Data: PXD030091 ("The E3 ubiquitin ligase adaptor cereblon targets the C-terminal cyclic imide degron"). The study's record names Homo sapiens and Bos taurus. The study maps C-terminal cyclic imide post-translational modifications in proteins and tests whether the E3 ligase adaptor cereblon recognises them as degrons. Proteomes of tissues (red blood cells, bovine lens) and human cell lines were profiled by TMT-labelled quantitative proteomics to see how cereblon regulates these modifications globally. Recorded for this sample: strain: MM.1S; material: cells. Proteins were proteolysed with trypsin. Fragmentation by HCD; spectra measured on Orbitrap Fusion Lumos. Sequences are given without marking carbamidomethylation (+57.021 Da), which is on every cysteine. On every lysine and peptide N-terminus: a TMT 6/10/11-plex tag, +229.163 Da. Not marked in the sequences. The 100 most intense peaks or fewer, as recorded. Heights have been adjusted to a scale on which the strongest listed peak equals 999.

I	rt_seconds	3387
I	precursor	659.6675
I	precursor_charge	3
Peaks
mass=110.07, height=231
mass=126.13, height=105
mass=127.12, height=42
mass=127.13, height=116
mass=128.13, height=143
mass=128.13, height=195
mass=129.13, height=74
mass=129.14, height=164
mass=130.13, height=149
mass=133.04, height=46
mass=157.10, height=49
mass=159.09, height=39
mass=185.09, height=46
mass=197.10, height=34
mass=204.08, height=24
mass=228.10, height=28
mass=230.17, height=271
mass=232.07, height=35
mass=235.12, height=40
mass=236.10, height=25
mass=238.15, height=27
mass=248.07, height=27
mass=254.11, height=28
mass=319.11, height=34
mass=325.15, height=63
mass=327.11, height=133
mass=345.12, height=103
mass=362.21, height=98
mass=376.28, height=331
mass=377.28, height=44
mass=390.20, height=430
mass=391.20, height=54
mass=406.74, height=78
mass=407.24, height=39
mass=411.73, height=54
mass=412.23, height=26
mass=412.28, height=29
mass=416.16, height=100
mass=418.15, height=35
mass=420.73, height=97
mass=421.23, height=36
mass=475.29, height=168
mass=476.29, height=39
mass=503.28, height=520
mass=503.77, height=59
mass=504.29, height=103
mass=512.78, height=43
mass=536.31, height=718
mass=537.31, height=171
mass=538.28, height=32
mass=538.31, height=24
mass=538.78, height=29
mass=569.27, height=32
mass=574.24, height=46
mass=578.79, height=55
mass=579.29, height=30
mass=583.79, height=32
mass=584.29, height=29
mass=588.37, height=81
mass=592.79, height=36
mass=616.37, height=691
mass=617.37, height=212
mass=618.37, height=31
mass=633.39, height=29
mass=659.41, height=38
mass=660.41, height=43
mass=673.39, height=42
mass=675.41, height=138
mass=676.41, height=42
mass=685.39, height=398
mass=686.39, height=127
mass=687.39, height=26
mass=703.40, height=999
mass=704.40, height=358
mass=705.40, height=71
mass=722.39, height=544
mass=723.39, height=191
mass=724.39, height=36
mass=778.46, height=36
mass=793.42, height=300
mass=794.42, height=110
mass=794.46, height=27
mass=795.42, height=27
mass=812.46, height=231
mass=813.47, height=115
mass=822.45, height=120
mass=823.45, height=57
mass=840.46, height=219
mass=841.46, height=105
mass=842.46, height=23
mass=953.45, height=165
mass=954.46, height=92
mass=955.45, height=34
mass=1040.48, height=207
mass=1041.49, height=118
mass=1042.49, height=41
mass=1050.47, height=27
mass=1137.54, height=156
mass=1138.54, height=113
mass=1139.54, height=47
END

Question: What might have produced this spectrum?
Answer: CILSHPSCAWCK
Assignment confidence: confident

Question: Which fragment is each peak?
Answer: {"110.07": "H immonium", "126.13": "tag reporter", "127.12": "tag reporter", "127.13": "tag reporter", "128.13": "tag reporter", "128.13": "tag reporter", "129.13": "tag reporter", "129.14": "tag reporter", "130.13": "tag reporter", "133.04": "C(cam) immonium", "157.10": "internal PS-CO", "159.09": "W immonium", "185.09": "internal PS", "204.08": "internal CA-CO", "230.17": "whole tag", "232.07": "internal CA", "235.12": "internal HP", "248.07": "internal SC", "319.11": "internal SCA", "327.11": "internal PSC-H2O", "345.12": "internal PSC", "362.21": "a1", "376.28": "y1", "377.28": "y1 isotope", "390.20": "b1", "391.20": "b1 isotope", "411.73": "b5-H2O 2+", "412.23": "b5-H2O 2+ isotope", "416.16": "internal PSCA", "418.15": "internal CAW", "420.73": "b5 2+", "421.23": "b5 2+ isotope", "475.29": "a2", "476.29": "a2 isotope", "503.28": "b2", "503.77": "b7-H2O 2+", "504.29": "b2 isotope", "512.78": "b7 2+", "536.31": "y2", "537.31": "y2 isotope", "538.31": "y2 2nd isotope", "569.27": "y7 2+", "583.79": "b8-H2O 2+", "584.29": "b8-H2O 2+ isotope", "588.37": "a3", "592.79": "b8 2+", "616.37": "b3", "617.37": "b3 isotope", "618.37": "b3 2nd isotope", "675.41": "a4", "676.41": "a4 isotope", "685.39": "b4-H2O", "686.39": "b4-H2O isotope", "687.39": "b4-H2O 2nd isotope", "703.40": "b4", "704.40": "b4 isotope", "705.40": "b4 2nd isotope", "722.39": "y3", "723.39": "y3 isotope", "724.39": "y3 2nd isotope", "793.42": "y4", "794.42": "y4 isotope", "795.42": "y4 2nd isotope", "812.46": "a5", "813.47": "a5 isotope", "822.45": "b5-H2O", "823.45": "b5-H2O isotope", "840.46": "b5", "841.46": "b5 isotope", "842.46": "b5 2nd isotope", "953.45": "y5", "954.46": "y5 isotope", "955.45": "y5 2nd isotope", "1040.48": "y6", "1041.49": "y6 isotope", "1042.49": "y6 2nd isotope", "1137.54": "y7", "1138.54": "y7 isotope", "1139.54": "y7 2nd isotope"}

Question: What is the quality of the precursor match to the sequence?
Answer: The calculated value is m/z 659.6685, and the resulting error is -1.5 ppm.

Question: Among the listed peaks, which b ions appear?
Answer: b1, b2, b3, b4, b5, b7 and b8.

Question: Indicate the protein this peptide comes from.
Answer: Integrin beta-7 (ITGB7, P26010, Homo sapiens), residues 54 to 65 (not unique: other genes encoding it, 1).

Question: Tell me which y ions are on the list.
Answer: y1, y2, y3, y4, y5, y6 and y7.